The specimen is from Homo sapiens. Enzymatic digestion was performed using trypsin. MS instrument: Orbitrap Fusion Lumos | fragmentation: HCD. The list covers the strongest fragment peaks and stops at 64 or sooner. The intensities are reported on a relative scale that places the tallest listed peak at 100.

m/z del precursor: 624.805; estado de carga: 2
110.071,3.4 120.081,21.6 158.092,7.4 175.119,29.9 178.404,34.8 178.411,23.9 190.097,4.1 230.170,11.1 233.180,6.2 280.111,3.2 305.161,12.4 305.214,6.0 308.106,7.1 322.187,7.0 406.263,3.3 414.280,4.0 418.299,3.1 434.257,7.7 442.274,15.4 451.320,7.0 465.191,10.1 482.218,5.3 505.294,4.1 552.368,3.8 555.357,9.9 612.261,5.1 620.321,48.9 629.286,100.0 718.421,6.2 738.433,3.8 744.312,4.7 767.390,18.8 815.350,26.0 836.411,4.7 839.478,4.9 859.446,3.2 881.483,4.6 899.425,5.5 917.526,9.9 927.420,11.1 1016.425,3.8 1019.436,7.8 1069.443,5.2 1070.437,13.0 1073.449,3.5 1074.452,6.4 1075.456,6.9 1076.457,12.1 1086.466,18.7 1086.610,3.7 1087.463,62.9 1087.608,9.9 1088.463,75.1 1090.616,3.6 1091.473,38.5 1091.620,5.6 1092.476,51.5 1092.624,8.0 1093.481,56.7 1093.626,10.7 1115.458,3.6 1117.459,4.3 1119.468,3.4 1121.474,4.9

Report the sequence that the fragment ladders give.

The precursor has m/z 624.805 and charge 2+, which gives a neutral mass of 1247.595 Da.

y series, read from the C-terminus, starting from water plus a proton (19.018):
y1 175.119: +156.101 = R
y2 322.187: +147.068 = F
y3 482.218: +160.031 = C(+57.02)
y4 629.286: +147.068 = F
y5 744.312: +115.026 = D
y6 815.350: +71.038 = A
Subtract the last y ion from the whole peptide (MH+): 433.25 = E with the terminal +304.21

The b series is read from the N-terminus and starts from a proton (1.007):
b1 434.257: +433.250 = E with the terminal +304.21
b2 505.294: +71.037 = A
b3 620.321: +115.027 = D
b4 767.390: +147.069 = F
b5 927.420: +160.030 = C(+57.02)
How far from the last b ion to MH+ minus water? 303.17 = a mass that would fit F + R

Peptide: [+304.2071]-EADFC[+57.0215]FR | calculated mass: 1247.593 Da.

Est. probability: 0.99
Fragment ions: 120.081 [imm F]; 158.092 [y1-NH3]; 175.119 [y1]; 305.161 [y2-NH3]; 305.214 [intact tag]; 322.187 [y2]; 406.263 [a1]; 434.257 [b1]; 465.191 [y3-NH3]; 482.218 [y3]; 505.294 [b2]; 612.261 [y4-NH3]; 620.321 [b3]; 629.286 [y4]; 744.312 [y5]; 767.390 [b4]; 815.350 [y6]; 899.425 [a5]; 927.420 [b5]